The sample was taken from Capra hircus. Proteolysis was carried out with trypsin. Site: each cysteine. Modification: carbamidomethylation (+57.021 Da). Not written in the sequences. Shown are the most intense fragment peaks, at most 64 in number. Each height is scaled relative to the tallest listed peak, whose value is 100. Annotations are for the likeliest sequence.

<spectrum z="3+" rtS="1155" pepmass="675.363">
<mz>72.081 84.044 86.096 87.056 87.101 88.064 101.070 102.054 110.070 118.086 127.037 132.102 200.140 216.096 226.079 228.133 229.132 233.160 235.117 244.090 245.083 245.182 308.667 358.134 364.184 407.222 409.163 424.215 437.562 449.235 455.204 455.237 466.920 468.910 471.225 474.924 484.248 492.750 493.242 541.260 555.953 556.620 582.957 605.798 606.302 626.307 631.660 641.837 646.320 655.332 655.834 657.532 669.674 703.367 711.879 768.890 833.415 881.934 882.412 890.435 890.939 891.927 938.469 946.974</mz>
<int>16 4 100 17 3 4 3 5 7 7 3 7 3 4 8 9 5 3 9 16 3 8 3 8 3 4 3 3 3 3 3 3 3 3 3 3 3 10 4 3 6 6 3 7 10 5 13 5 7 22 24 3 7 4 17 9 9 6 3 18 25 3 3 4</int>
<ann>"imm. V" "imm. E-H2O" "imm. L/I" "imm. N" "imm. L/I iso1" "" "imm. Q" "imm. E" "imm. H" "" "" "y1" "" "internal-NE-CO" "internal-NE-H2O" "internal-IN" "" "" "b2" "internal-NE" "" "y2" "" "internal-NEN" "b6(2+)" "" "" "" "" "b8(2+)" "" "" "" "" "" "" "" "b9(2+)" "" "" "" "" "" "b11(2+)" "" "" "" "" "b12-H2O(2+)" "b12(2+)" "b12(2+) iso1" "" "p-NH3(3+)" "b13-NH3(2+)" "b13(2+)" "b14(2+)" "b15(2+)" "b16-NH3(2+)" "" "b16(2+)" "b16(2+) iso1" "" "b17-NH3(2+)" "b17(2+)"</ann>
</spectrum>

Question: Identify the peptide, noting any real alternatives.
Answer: HPINHQGLSPEVLNENLL, 99%

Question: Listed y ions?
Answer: y1 and y2.

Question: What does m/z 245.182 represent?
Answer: m/z 245.182 is due to y2, that is, the last 2 residues (LL), charge 1+.

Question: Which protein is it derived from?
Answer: Alpha-S1-casein (csn1S1, Q8MIH4), residues 19 to 36; number of other genes with the same peptide: 2.